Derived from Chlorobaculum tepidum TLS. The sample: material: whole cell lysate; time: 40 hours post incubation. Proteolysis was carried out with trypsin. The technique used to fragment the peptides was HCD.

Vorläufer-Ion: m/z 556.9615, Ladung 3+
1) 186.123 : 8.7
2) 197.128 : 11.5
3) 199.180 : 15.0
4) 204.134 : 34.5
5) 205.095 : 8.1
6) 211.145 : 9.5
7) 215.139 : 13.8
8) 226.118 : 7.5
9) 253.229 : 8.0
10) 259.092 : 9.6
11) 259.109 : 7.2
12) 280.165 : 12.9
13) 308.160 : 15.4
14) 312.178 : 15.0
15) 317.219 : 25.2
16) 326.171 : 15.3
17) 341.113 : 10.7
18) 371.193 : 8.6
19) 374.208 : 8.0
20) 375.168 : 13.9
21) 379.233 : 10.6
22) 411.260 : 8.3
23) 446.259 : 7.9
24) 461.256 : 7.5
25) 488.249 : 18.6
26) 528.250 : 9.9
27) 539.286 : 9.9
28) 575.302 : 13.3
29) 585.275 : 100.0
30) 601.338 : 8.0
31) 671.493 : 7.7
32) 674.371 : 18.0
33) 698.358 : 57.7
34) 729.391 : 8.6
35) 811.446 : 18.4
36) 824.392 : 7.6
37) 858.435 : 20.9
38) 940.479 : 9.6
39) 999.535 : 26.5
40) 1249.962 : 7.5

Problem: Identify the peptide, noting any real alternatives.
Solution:
- NPYLLQELIGSEHR [secure, 98%]

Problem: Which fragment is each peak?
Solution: y2 at 312.178; int. LQE at 371.193; int. PYL at 374.208; b3 at 375.168; b4 at 488.249; y4 at 528.250; y5 at 585.275; b5 at 601.338; y6 at 698.358; b6 at 729.391; y7 at 811.446; b7 at 858.435; y8 at 940.479